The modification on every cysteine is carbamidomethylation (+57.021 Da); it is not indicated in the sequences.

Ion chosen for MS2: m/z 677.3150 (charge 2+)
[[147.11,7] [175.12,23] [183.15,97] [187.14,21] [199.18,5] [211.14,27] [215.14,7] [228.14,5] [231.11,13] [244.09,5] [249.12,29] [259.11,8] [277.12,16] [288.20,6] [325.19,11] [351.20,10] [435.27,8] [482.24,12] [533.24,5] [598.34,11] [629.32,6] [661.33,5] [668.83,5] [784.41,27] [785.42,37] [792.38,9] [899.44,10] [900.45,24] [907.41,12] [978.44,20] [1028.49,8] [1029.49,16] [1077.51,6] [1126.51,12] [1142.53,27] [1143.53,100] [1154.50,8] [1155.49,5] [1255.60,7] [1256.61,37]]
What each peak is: 147.11 y1; 351.20 y3; 482.24 y4; 629.32 y5; 792.38 y6; 907.41 y7; 978.44 y8; 1077.51 y9; 277.12 b2; 259.11 b2-H2O; 249.12 a2
First choice: EFVADYFMGFK - 0.99
Mods: none; Chemical formula: C66H88N12O17S; Calculated mass: 1352.6111 Da; Precursor error: +3.2 ppm; Bond coverage: 8 of 10; Precursor neutral mass: 1352.615 Da; Order not shown by the fragments: E1-F2, G9-F10

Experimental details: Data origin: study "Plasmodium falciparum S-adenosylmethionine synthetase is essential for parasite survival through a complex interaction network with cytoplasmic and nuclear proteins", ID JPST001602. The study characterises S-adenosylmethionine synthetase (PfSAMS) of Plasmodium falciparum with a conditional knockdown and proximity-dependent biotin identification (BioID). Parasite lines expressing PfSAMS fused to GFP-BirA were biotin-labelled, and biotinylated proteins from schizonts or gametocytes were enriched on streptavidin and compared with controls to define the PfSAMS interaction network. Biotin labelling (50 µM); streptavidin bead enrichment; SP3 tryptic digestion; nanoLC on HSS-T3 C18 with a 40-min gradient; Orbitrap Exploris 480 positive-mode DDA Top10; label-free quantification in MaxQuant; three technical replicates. The sample: organism: Plasmodium falciparum; strain: NF54; extract: streptavidin pull-down of biotinylated proteins; method: nanoLC-MS/MS Orbitrap Exploris 480 DDA positive mode. Proteins were cut into peptides with trypsin. Fragmentation method: HCD.